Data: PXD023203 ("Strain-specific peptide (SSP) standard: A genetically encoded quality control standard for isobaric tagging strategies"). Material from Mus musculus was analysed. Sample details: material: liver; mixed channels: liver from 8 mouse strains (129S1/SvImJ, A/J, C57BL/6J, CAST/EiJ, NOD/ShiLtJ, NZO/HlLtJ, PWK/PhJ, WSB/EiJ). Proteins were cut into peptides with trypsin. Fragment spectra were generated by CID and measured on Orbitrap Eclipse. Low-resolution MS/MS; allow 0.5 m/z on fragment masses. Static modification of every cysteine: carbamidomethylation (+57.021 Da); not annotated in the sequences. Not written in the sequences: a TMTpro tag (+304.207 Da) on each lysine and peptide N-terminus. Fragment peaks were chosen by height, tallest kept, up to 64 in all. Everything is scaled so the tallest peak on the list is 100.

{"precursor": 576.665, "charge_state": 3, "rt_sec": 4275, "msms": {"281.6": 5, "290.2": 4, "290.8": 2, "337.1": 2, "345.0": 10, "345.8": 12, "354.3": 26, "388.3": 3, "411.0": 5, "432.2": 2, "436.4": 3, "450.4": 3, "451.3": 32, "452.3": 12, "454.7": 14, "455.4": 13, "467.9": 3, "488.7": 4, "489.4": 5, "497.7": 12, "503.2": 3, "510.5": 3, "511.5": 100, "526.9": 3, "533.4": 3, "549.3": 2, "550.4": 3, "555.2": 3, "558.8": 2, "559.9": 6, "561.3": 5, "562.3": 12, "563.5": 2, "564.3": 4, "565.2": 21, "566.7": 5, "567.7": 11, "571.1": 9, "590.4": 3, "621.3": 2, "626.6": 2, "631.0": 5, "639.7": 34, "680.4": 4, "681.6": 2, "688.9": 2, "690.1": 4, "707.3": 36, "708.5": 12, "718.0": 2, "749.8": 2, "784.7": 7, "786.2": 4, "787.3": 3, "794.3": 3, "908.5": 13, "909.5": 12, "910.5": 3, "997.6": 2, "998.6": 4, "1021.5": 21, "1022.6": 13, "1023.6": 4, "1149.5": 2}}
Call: MIMNNIQQK [almost certain]
Bonds covered: 8 of 8; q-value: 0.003; Organism: Mus musculus; Residues whose order the peaks leave open: none
Fragment ions:
354.3  y3++
411.0  y4++
436.4  b1
451.3  y1
452.3  y1 13C
454.7  b5++
467.9  y5++
511.5  b6++
549.3  b2
561.3  y2-H2O
562.3  y2-NH3
563.5  y2-NH3 13C
571.1  parent-H2O+++
590.4  y7++
639.7  b8++
680.4  b3
681.6  b3 13C
707.3  y3
708.5  y3 13C
794.3  b4
908.5  b5
1021.5  b6
1022.6  b6 13C
1149.5  b7